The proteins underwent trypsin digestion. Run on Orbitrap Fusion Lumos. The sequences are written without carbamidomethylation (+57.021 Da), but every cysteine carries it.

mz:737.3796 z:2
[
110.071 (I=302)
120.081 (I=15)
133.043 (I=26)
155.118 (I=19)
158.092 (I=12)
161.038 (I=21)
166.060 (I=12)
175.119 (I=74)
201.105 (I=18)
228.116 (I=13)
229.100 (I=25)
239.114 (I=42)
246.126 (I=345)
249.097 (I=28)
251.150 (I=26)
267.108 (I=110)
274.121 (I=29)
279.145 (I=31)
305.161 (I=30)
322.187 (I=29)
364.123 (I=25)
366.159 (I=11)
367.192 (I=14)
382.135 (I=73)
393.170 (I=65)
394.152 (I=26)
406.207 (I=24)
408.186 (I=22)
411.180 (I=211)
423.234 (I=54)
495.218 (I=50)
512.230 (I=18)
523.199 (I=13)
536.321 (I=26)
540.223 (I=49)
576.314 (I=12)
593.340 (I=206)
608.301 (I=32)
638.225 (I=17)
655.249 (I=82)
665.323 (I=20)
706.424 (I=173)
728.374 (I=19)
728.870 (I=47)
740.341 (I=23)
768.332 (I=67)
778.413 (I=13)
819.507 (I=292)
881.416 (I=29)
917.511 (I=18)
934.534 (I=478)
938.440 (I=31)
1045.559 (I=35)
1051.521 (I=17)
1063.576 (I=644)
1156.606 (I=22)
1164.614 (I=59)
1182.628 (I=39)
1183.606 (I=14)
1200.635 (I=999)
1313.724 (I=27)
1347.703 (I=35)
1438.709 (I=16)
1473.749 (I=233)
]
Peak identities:
- 175.119: y1
- 322.187: y2
- 423.234: y3
- 536.321: y4
- 593.340: y5
- 706.424: y6
- 819.507: y7
- 934.534: y8
- 1063.576: y9
- 1200.635: y10
- 1313.724: y11
- 274.121: b2
- 411.180: b3
- 540.223: b4
- 655.249: b5
- 768.332: b6
- 881.416: b7
- 938.440: b8
- 1051.521: b9
- 158.092: y1-NH3
- 305.161: y2-NH3
- 406.207: y3-NH3
- 576.314: y5-NH3
- 917.511: y8-NH3
- 1045.559: y9-H2O
- 1182.628: y10-H2O
- 1183.606: y10-NH3
- 393.170: b3-H2O
- 133.043: a1
- 246.126: a2
- 512.230: a4
- 740.341: a6
- 728.374: parent-H2O^2
- 728.870: parent-NH3^2
- 1473.749: parent
- 239.114: int HE-CO
- 249.097: int HE-H2O
- 251.150: int IH
- 267.108: int HE
- 364.123: int HED-H2O
- 382.135: int HED
- 495.218: int IHED
- 110.071: H immonium
- 120.081: F immonium
Proposed sequence: CIHEDLLGLTFR
Confidence: 99%
Other candidates: -
Modified residues: only the fixed ones
Backbone bonds with an ion: 11 of 11
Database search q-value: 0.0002
Neutral mass: 1472.745 Da
Order taken from the database: none